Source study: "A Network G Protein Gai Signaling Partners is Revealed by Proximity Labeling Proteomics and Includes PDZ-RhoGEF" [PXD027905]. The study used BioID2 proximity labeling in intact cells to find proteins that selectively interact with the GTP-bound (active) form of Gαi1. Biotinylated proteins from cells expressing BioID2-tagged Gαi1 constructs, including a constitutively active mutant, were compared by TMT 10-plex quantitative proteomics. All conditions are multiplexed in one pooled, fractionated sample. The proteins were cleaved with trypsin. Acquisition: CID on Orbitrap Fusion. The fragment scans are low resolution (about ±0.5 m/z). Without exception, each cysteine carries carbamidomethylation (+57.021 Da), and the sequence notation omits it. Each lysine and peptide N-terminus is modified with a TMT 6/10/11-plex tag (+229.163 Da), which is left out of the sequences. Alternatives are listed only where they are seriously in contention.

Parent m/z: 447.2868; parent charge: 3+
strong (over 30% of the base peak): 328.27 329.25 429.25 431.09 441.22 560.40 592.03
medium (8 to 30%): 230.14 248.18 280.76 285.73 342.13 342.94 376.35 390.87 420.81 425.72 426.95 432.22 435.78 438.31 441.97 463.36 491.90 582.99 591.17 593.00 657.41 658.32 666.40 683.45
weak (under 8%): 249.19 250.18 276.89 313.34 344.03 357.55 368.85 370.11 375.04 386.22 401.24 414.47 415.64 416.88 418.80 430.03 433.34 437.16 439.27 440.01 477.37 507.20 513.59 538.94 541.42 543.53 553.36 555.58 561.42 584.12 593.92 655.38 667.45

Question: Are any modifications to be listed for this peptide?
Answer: No, none to report.

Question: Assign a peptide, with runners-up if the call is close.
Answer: RPSLPPSK
Conf.: 99%

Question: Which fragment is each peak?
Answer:
376.35	y1
463.36	y2
560.40	y3
280.76	y3(2+)
657.41	y4
329.25	y4(2+)
429.25	y6(2+)
285.73	b3(2+)
683.45	b4
342.13	b4(2+)
390.87	b5(2+)
441.22	prec-18(3+)
561.42	y3 iso1
658.32	y4 iso1

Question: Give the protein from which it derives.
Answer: Zinc finger CCCH domain-containing protein 14 (ZC3H14, Q6PJT7), residues 341 to 348.